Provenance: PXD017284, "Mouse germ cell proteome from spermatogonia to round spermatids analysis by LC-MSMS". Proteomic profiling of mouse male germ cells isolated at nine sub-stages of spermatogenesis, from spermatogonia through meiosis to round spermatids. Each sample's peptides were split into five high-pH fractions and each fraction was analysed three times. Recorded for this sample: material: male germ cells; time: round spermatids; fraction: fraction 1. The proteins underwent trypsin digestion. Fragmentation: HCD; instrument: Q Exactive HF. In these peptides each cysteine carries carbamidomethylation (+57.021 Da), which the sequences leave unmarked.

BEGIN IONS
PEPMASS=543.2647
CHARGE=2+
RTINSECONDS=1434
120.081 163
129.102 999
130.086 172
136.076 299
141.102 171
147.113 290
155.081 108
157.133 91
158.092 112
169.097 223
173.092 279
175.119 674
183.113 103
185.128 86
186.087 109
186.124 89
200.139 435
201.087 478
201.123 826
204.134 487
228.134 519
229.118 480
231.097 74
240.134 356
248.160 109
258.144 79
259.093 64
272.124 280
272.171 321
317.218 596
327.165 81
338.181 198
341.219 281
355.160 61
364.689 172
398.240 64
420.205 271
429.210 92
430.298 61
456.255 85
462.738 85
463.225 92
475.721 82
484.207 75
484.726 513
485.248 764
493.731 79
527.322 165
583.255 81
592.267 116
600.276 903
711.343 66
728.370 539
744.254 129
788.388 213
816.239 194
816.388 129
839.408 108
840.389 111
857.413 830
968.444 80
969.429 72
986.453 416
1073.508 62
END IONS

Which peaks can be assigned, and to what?
120.081 = Imm-F, 136.076 = Imm-Y, 158.092 = y1-NH3+, 175.119 = y1+, 201.123 = a2+, 229.118 = b2+, 231.097 = int EE-CO, 240.134 = int EK-H2O, 258.144 = int EK, 259.093 = int EE, 338.181 = y2+, 364.689 = y5++, 420.205 = y6-H2O++, 429.210 = y6++, 484.726 = y7-H2O++, 485.248 = y3+, 493.731 = y7++, 583.255 = y4-NH3+, 600.276 = y4+, 711.343 = y5-NH3+, 728.370 = y5+, 839.408 = y6-H2O+, 840.389 = y6-NH3+, 857.413 = y6+, 968.444 = y7-H2O+, 969.429 = y7-NH3+, 986.453 = y7+

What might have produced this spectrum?
VEEKDFYR, firm

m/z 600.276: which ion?
The ion at m/z 600.276 is y4+, corresponding to the last 4 residues (DFYR), charge 1+.

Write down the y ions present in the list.
y1, y2, y3, y4, y5, y6 and y7.

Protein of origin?
Cilia- and flagella-associated protein 57 (Cfap57, Q9D180), residues 309 to 316.

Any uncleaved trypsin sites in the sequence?
1: after K4.